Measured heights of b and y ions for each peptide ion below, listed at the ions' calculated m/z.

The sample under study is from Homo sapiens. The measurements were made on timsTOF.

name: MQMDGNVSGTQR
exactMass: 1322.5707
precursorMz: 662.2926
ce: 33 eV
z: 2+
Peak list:
933.4385 = 999 (y9)
260.1064 = 852 (b2)
818.4115 = 704 (y8)
1064.4789 = 688 (y10)
461.2467 = 639 (y4)
677.2382 = 573 (b6)
647.3471 = 549 (y6)
506.1738 = 491 (b4)
761.3900 = 434 (y7)
548.2787 = 360 (y5)
776.3066 = 344 (b7)
391.1468 = 279 (b3)

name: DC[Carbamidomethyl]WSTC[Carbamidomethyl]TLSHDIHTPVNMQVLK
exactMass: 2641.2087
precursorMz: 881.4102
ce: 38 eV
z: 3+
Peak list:
857.8511 = 999 (b14^2+)
1091.0432 = 847 (y19^2+)
640.3632 = 805 (y11^2+)
462.1442 = 570 (b3)
697.8766 = 570 (y12^2+)
955.9116 = 559 (b16^2+)
1142.4827 = 559 (b19^2+)
1047.5272 = 555 (y18^2+)
583.8212 = 539 (y10^2+)
244.1656 = 507 (y4^2+)
260.1969 = 476 (y2)
809.9221 = 471 (y14^2+)
928.5284 = 466 (y8)
276.0649 = 460 (b2)
766.4061 = 403 (y13^2+)
916.9880 = 392 (y16^2+)
618.3643 = 387 (y5)
1184.0829 = 361 (y20^2+)
997.0034 = 356 (y17^2+)
807.3272 = 324 (b13^2+)
1363.5042 = 324 (b11)
1029.5762 = 277 (y9)
682.2557 = 267 (b11^2+)
359.2653 = 235 (y3)
732.4073 = 230 (y6)
866.4642 = 225 (y15^2+)
1476.5883 = 220 (b12)
549.1762 = 199 (b4)

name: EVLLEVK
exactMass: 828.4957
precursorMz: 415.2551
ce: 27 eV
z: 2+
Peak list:
601.3920 = 999 (y5)
375.2238 = 965 (y3)
488.3079 = 808 (y4)
246.1812 = 488 (y2)
455.2864 = 449 (b4)
700.4603 = 281 (y6)
342.2024 = 258 (b3)

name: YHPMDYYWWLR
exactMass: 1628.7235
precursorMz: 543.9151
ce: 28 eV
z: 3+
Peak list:
288.2030 = 999 (y2)
301.1295 = 695 (b2)
660.3616 = 684 (y4)
807.3130 = 652 (b6)
823.4250 = 576 (y5)
529.2228 = 489 (b4)
644.2497 = 478 (b5)
970.3763 = 478 (b7)
474.2823 = 380 (y3)

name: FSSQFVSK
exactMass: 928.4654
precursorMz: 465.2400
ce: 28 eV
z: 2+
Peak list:
782.4043 = 999 (y7)
695.3723 = 686 (y6)
333.2133 = 404 (y3)
480.2816 = 313 (y4)
597.2667 = 285 (b5)
234.1448 = 275 (y2)
608.3402 = 255 (y5)
783.3672 = 177 (b7)
696.3351 = 153 (b6)
450.1983 = 150 (b4)

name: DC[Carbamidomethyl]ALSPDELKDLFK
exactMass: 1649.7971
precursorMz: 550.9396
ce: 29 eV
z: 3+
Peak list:
596.3164 = 999 (y10^2+)
407.2653 = 980 (y3)
652.8585 = 895 (y11^2+)
552.8004 = 867 (y9^2+)
347.1020 = 820 (b3)
688.3770 = 679 (y12^2+)
294.1812 = 575 (y2)
763.4713 = 509 (y6)
1007.5408 = 368 (y8)
1104.5935 = 311 (y9)

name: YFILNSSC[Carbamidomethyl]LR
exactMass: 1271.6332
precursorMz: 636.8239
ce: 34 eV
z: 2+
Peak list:
849.4247 = 999 (y7)
736.3406 = 939 (y6)
311.1390 = 652 (b2)
962.5088 = 518 (y8)
622.2977 = 360 (y5)
424.2231 = 250 (b3)
535.2657 = 221 (y4)
288.2030 = 152 (y2)
448.2337 = 112 (y3)
1109.5771 = 97 (y9)
738.3821 = 78 (b6)
537.3071 = 70 (b4)

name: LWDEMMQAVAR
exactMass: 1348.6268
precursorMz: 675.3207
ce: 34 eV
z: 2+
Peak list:
300.1707 = 999 (b2)
1050.4707 = 852 (y9)
675.3607 = 730 (y6)
544.3202 = 649 (y5)
345.2245 = 558 (y3)
246.1561 = 527 (y2)
806.4011 = 441 (y7)
415.1976 = 421 (b3)
675.2807 = 360 (b5)
1236.5500 = 350 (y10)
1175.5223 = 294 (b10)
416.2616 = 284 (y4)
935.4437 = 264 (y8)
934.3798 = 254 (b7)
544.2402 = 137 (b4)

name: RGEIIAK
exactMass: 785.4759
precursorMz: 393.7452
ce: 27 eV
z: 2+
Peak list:
456.2565 = 999 (b4)
343.1725 = 536 (b3)
569.3406 = 450 (b5)
640.3777 = 450 (b6)
331.2340 = 191 (y3)

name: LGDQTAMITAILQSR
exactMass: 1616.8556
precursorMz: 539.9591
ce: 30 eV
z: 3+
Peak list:
503.2936 = 999 (y4)
687.4148 = 926 (y6)
586.2831 = 733 (b6)
616.3777 = 693 (y5)
788.4625 = 653 (y7)
717.3236 = 644 (b7)
830.4077 = 556 (b8)
414.1983 = 508 (b4)
390.2096 = 459 (y3)
1032.5870 = 411 (y9)
515.2460 = 338 (b5)
901.5466 = 298 (y8)
1103.6241 = 298 (y10)
931.4553 = 282 (b9)

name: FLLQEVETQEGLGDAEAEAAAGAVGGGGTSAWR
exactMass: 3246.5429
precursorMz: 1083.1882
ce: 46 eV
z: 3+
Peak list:
809.3844 = 999 (y18^2+)
848.4009 = 999 (y9)
1018.5065 = 968 (y11)
644.8233 = 763 (y15^2+)
960.5037 = 720 (b8)
261.1598 = 714 (b2)
361.1983 = 633 (y2)
519.2674 = 608 (y4)
1146.5651 = 596 (y13)
1387.7103 = 596 (b12)
730.4134 = 577 (b6)
502.3024 = 534 (b4)
677.3365 = 496 (y6)
1217.6022 = 496 (y14)
987.4692 = 478 (y22^2+)
1088.5623 = 440 (b9)
859.4560 = 428 (b7)
1288.6393 = 372 (y15)
1417.6819 = 372 (y16)
1217.6049 = 366 (b10)
734.3580 = 304 (y7)
791.3795 = 304 (y8)
947.4694 = 304 (y10)
1075.5280 = 285 (y12)
1015.9800 = 279 (y23^2+)
631.3450 = 267 (b5)

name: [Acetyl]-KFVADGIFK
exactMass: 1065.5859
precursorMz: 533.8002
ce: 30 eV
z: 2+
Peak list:
650.3508 = 999 (y6)
579.3137 = 505 (y5)
294.1812 = 477 (y2)
660.3351 = 448 (b6)
749.4192 = 413 (y7)
417.2496 = 368 (b3)
896.4876 = 368 (y8)
464.2867 = 356 (y4)
773.4192 = 287 (b7)
920.4876 = 258 (b8)

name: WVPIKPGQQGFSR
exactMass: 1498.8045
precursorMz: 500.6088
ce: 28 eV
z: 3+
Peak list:
876.4323 = 999 (y8)
502.7672 = 905 (y9^2+)
607.8356 = 714 (y11^2+)
438.7198 = 706 (y8^2+)
559.3093 = 488 (y10^2+)
466.2408 = 390 (y4)
657.3699 = 297 (y12^2+)
286.1550 = 293 (b2)
1214.6641 = 289 (y11)
409.2194 = 281 (y3)
546.3035 = 230 (b10^2+)
1004.5272 = 222 (y9)
779.3795 = 211 (y7)
594.2994 = 195 (y5)
722.3580 = 183 (y6)
1117.6113 = 183 (y10)
663.3537 = 180 (b12^2+)
906.5196 = 172 (b8)

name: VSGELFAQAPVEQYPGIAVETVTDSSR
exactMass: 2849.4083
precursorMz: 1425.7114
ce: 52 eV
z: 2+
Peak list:
903.4570 = 999 (b9)
664.3260 = 956 (y6)
565.2576 = 565 (y5)
832.4199 = 536 (b8)
993.4847 = 507 (y9)
1356.6794 = 376 (b13)